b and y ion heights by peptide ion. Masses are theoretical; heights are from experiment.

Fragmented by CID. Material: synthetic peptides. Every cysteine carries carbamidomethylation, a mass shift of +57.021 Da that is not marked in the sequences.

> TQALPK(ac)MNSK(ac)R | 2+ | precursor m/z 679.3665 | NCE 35
230.114: 10 [b2]
301.151: 23 [b3]
345.224: 1 [y2]
414.235: 18 [b4]
432.257: 4 [y3]
472.753: 10 [y7^2]
529.295: 5 [y8^2]
546.299: 6 [y4]
564.813: 5 [y9^2]
812.433: 3 [b7]
847.445: 1 [y6]
926.476: 2 [b8]
944.498: 100 [y7]
1057.582: 10 [y8]
1128.619: 13 [y9]
1183.614: 2 [b10]

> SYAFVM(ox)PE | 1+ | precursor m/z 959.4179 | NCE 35
392.149: 14 [y3]
469.208: 1 [b4]
491.217: 3 [y4]
568.277: 2 [b5]
638.285: 5 [y5]
709.323: 10 [y6]
715.312: 100 [b6]
812.365: 3 [b7]

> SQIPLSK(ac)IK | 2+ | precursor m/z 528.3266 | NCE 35
216.098: 39 [b2]
329.182: 33 [b3]
420.781: 4 [y7^2]
430.302: 1 [y3]
517.334: 1 [y4]
727.471: 100 [y6]
840.555: 20 [y7]
909.540: 3 [b8]

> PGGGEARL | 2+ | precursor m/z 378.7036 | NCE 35
132.102: 1 [y1]
155.081: 23 [b2]
212.103: 8 [b3]
269.124: 5 [b4]
288.203: 2 [y2]
313.156: 18 [b7^2]
330.177: 1 [y7^2]
359.240: 42 [y3]
398.167: 18 [b5]
488.283: 6 [y4]
545.304: 10 [y5]
602.326: 66 [y6]
659.347: 100 [y7]

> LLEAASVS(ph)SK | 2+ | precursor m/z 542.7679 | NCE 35
227.175: 62 [b2]
234.145: 4 [y2]
329.644: 1 [y6^2]
356.218: 19 [b3]
365.163: 3 [y7^2]
401.143: 27 [y3]
427.255: 20 [b4]
429.684: 8 [y8^2]
486.226: 10 [y9^2]
498.292: 24 [b5]
500.212: 12 [y4]
585.324: 7 [b6]
587.244: 41 [y5]
658.281: 35 [y6]
684.393: 6 [b7]
729.318: 46 [y7]
858.360: 100 [y8]
938.423: 1 [b9]
971.445: 5 [y9]

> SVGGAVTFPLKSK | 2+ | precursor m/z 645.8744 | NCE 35
234.145: 4 [y2]
362.240: 3 [y3]
372.188: 5 [b5]
460.284: 3 [y8^2]
471.256: 3 [b6]
475.324: 1 [y4]
495.803: 3 [y9^2]
524.313: 9 [y10^2]
552.824: 100 [y11^2]
572.377: 38 [y5]
602.358: 6 [y12^2]
719.445: 30 [y6]
820.493: 72 [y7]
919.561: 35 [y8]
929.509: 1 [b10]
990.598: 7 [y9]
1047.620: 4 [y10]
1057.604: 4 [b11]
1104.641: 28 [y11]
1144.636: 3 [b12]

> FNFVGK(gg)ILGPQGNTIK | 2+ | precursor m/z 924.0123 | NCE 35
361.245: 4 [y3]
409.187: 7 [b3]
464.267: 1 [y9^2]
475.287: 1 [y4]
508.255: 4 [b4]
517.295: 2 [b8^2]
520.809: 2 [y10^2]
532.309: 6 [y5]
545.806: 4 [b9^2]
565.277: 2 [b5]
641.878: 3 [y11^2]
658.362: 2 [b11^2]
660.367: 5 [y6]
670.388: 5 [y12^2]
719.922: 6 [y13^2]
757.420: 33 [y7]
793.457: 16 [y14^2]
794.418: 5 [b14^2]
807.415: 15 [b6]
814.442: 100 [y8]
850.478: 4 [y15^2]
850.960: 4 [b15^2]
927.526: 3 [y9]
1033.583: 48 [b8]
1040.610: 24 [y10]
1090.604: 14 [b9]
1187.657: 1 [b10]
1282.748: 5 [y11]
1315.716: 4 [b11]
1339.769: 22 [y12]
1372.737: 1 [b12]
1438.838: 2 [y13]
1486.780: 1 [b13]
1587.828: 2 [b14]
1700.912: 2 [b15]

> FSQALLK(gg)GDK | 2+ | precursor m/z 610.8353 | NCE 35
235.108: 6 [b2]
262.140: 5 [y2]
319.161: 52 [y3]
337.695: 1 [y5^2]
363.166: 10 [b3]
394.237: 2 [y6^2]
434.203: 20 [b4]
451.758: 5 [b7^2]
480.269: 3 [b8^2]
493.785: 26 [y8^2]
537.783: 33 [b9^2]
547.287: 27 [b5]
561.299: 79 [y4]
660.372: 26 [b6]
674.383: 100 [y5]
787.467: 60 [y6]
858.504: 70 [y7]
902.509: 40 [b7]
959.531: 8 [b8]
986.563: 13 [y8]
1073.595: 9 [y9]
1074.558: 14 [b9]